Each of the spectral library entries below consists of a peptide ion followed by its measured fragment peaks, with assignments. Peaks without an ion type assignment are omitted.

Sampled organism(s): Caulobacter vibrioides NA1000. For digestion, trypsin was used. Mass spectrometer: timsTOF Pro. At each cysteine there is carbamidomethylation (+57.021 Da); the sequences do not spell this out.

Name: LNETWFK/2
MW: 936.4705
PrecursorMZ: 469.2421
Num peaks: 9
294.1807 15 y2
357.1804 11 b3
435.2055 3 int. TWF
480.2607 44 y3
581.3058 29 y4
692.3333 32 y5-H2O
710.3494 52 y5
807.3741 19 y6-NH3
824.3934 100 y6
Estimated probability: 99%

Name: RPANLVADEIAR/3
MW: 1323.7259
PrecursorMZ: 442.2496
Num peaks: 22
217.0823 3 int. DE-CO
229.1272 2 y2-NH3
245.0770 3 int. DE
246.1538 2 y2
316.1137 3 int. ADE
326.1986 3 b6^2+
342.2122 2 y3-NH3
359.2417 15 y3
411.2445 9 a4
422.2153 4 b4-NH3
439.2408 65 b4
470.2701 6 y4-H2O
488.2807 30 y4
524.3296 66 a5
535.3011 3 b5-NH3
552.3250 74 b5
603.3081 34 y5
623.3984 13 a6
651.3929 15 b6
656.3369 6 y6-H2O
674.3462 100 y6
773.4147 16 y7
Estimated probability: 99%